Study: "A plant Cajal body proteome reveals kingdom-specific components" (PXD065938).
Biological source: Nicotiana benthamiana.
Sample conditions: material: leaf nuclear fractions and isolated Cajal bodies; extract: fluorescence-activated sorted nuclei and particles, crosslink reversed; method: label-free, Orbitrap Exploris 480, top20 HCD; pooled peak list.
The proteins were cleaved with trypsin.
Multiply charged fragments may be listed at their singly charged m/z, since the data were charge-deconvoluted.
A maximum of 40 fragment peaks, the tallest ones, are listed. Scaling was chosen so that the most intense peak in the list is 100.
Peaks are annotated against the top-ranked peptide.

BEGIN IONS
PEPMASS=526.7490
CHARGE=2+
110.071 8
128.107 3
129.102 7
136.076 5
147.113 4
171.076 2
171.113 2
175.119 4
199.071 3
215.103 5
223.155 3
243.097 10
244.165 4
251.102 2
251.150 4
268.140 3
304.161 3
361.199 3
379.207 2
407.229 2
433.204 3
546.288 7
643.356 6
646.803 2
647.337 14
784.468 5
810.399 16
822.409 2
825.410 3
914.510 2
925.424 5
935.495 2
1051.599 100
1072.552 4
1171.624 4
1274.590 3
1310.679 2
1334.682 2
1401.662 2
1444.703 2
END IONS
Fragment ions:
  175.119 y(1)
  304.161 y(2)
  433.204 y(3)
  546.288 y(4)
  647.337 y(5)
  810.399 y(6)
  925.424 y(7)
  243.097 b(2)
  215.103 a(2)
  136.076 imm. Y
Call: [+26.0157]-TDYTLEER [85%]
Modifications: an acetaldehyde adduct on the N-terminus; Explained intensity: 27%; Bond coverage: 7 of 7; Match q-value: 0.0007